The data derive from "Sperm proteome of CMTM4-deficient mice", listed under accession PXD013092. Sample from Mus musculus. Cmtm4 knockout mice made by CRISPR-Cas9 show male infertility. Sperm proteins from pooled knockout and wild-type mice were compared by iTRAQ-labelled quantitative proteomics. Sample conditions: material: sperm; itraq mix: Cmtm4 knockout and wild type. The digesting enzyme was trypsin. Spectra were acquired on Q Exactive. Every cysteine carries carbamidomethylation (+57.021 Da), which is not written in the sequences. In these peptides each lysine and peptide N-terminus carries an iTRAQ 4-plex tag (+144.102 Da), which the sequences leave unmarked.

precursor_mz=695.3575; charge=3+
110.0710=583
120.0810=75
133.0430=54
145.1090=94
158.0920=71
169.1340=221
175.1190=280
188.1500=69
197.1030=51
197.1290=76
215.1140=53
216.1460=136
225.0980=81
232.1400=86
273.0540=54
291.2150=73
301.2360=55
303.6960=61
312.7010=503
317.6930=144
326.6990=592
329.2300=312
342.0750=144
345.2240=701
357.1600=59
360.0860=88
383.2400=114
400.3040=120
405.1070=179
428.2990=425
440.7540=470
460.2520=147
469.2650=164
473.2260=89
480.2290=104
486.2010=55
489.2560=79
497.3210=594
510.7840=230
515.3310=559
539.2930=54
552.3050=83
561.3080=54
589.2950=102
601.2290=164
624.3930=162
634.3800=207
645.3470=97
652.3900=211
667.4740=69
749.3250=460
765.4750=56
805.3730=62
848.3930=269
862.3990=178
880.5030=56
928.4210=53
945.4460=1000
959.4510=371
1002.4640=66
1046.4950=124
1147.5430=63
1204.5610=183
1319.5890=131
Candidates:
1. ALVSHLDGTTPVCEDIGR - 99%
Formula: C85[13C]3H146N25[15N]O30S
Calculated mass: 2083.0490 Da
Backbone bonds with an ion: 17 of 17
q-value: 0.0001
Source protein: Cytochrome b-c1 complex subunit 1, mitochondrial (Uqcrc1, Q9CZ13)
Position in protein: 398-415
Protein's organism: Mus musculus
Neutral mass: 2083.051 Da
Termini: one end was not made by the enzyme
Ions assigned:
175.1190  y1
232.1400  y2
345.2240  y3
460.2520  y4
589.2950  y5
749.3250  y6
848.3930  y7
945.4460  y8
473.2260  y8²⁺
1046.4950  y9
1147.5430  y10
1204.5610  y11
1319.5890  y12
216.1460  b1
329.2300  b2
428.2990  b3
515.3310  b4
652.3900  b5
326.6990  b5²⁺
765.4750  b6
383.2400  b6²⁺
880.5030  b7
440.7540  b7²⁺
469.2650  b8²⁺
158.0920  y1-NH3
215.1140  y2-NH3
928.4210  y8-NH3
497.3210  b4-H2O
634.3800  b5-H2O
317.6930  b5-H2O²⁺
510.7840  b9-H2O²⁺
561.3080  b10-H2O²⁺
188.1500  a1
301.2360  a2
400.3040  a3
624.3930  a5
169.1340  int PV-CO
197.1030  int SH-CO
197.1290  int PV
225.0980  int SH
357.1600  int PVC
405.1070  int CED
486.2010  int PVCE
601.2290  int PVCED
110.0710  Imm-H
133.0430  Imm-C(cam)
145.1090  intact tag